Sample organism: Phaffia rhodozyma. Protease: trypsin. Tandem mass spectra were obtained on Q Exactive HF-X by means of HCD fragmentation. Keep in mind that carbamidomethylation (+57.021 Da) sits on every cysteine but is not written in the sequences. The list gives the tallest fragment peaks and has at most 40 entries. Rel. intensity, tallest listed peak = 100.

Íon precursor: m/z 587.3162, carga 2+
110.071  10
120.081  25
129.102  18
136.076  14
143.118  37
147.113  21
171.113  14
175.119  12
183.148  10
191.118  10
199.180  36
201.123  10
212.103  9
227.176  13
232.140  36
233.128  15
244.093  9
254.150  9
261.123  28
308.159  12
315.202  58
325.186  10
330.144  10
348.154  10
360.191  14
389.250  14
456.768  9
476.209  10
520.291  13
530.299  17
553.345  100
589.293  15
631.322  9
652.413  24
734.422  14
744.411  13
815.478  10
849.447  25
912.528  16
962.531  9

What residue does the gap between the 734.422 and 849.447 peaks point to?
Peak-to-peak difference 115.025; matches aspartate (D), residue mass 115.027.

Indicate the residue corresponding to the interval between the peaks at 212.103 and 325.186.
Gap of 113.083 observed, consistent with residue mass 113.084 for leucine or isoleucine (L/I).

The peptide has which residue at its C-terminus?
K, lysine.

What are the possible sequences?
NPLDTLMK(+114.04)K [very strong, 99%]

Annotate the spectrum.
129.10 is y1-H2O; 147.11 is y1; 212.10 is b2; 308.16 is b3-NH3; 325.19 is b3; 389.25 is y2; 520.29 is y3; 530.30 is y8++; 734.42 is y5; 849.45 is y6; 962.53 is y7

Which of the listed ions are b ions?
b2 and b3.

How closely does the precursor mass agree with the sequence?
A theoretical m/z of 587.3184 puts the error at -3.8 ppm.